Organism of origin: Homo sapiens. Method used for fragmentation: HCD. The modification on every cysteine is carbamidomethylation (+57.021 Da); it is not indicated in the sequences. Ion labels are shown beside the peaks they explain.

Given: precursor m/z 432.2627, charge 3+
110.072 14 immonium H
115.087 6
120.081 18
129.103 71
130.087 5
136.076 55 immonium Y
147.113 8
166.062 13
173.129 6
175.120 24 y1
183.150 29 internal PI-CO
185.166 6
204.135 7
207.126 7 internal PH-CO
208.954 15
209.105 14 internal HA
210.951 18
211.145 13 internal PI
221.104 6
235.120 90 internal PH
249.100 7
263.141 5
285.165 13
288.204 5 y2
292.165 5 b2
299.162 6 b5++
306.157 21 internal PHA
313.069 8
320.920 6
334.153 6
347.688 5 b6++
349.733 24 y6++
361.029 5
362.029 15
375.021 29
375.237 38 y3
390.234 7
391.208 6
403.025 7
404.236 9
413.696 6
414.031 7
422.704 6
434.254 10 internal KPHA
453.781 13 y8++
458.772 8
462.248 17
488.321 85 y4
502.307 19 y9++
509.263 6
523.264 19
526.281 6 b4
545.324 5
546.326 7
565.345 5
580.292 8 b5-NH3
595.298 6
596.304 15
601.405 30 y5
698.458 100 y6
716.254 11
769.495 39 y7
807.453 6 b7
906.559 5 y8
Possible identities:
  YKPHAPIISIR	high, 99%
Molecular formula: C61H99N17O14
Organism: Homo sapiens
Neutral mass: 1293.766 Da
Order not shown by the fragments: Y1-K2